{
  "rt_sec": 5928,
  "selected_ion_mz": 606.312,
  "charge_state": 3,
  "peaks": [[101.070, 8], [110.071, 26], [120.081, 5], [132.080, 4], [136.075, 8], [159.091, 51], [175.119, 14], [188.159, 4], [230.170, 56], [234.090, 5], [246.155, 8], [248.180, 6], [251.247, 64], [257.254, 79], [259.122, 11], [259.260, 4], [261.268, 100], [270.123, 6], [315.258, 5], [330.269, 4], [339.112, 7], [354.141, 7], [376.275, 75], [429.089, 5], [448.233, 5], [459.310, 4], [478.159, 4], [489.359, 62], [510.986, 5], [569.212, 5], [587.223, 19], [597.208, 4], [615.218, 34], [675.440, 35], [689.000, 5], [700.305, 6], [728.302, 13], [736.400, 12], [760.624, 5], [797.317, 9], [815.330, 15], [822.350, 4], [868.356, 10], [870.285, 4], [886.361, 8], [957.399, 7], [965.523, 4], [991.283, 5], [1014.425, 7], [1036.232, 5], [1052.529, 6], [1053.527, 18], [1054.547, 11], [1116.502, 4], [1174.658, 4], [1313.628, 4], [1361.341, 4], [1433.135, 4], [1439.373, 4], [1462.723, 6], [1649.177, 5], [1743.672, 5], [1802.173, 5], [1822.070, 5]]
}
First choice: C(+57.02)TTDHISAAGQWLK(+229.16), high
Formula: C76[13C]4H126N21[15N]O24S
Calculated monoisotopic mass: 1815.9141 Da
Cleavages seen: 10 of 13
Species: Mytilus galloprovincialis
Measured neutral mass: 1815.914 Da
What each peak is:
imm Q: 101.070
imm H: 110.071
imm W: 159.091
tag ion: 230.170
a2: 234.090
int. TDH: 354.141
y1: 376.275
b4: 478.159
y2: 489.359
a5: 587.223
b5-18: 597.208
b5: 615.218
y3: 675.440
a6: 700.305
b6: 728.302
b7-18: 797.317
b7: 815.330
b8-18: 868.356
b8: 886.361
b9: 957.399
b10: 1014.425

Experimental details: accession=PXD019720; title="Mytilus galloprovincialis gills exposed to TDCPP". Taxon: Mytilus galloprovincialis. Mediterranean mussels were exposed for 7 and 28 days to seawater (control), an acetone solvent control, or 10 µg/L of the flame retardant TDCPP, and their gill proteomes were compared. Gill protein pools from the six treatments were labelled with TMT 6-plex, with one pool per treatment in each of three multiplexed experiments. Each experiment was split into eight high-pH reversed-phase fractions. Sample details: run type: fraction series; material: gills; mixed conditions: control, solvent control (acetone) and TDCPP 10 µg/L at 7 and 28 days; extract: high pH reversed-phase peptide fraction; fraction: fraction 6. Digested with trypsin. What were the spectra measured on? LTQ Orbitrap Elite.